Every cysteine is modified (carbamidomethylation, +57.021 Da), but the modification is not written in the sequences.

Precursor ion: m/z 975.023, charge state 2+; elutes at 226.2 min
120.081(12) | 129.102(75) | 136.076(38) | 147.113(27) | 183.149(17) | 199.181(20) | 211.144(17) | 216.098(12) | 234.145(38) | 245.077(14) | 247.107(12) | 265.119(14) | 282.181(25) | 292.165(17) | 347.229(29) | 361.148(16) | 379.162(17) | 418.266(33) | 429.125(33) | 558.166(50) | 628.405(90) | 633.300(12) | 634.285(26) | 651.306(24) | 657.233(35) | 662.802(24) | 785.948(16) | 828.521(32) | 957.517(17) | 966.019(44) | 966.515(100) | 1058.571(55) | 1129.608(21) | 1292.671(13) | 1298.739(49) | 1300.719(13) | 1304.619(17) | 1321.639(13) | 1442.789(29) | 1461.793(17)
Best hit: QSYKGSPMEISLPIALSK, almost certain
Formula: C87H145N21O27S; Bond coverage: 10 of 17; Protein match: Leukotriene A-4 hydrolase (LTA4H, P09960); Order taken from the database: Q1-S2, G5-S6, P7-I10, S11-L12, P13-I14
Interpreted peaks: 147.11 = y1 | 234.15 = y2 | 347.23 = y3 | 418.27 = y4 | 628.41 = y6 | 828.52 = y8 | 1298.74 = y12 | 1442.79 = y14 | 785.95 = y15 2+ | 216.10 = b2 | 379.16 = b3 | 651.31 = b6 | 1321.64 = b12 | 129.10 = y1-H2O | 361.15 = b3-H2O | 633.30 = b6-H2O | 634.29 = b6-NH3 | 1304.62 = b12-NH3 | 966.02 = precursor-H2O 2+ | 966.52 = precursor-NH3 2+ | 183.15 = internal LP-CO | 211.14 = internal LP | 282.18 = internal PIA | 292.17 = internal YK | 136.08 = Imm-Y

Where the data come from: Sample organism: Homo sapiens. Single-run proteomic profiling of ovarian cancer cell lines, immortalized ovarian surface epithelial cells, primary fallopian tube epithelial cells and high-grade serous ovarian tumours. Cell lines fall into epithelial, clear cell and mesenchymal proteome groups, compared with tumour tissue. Sample details: material: cell line; strain: PEO1. The digest was prepared with trypsin. The experiment used HCD for fragmentation.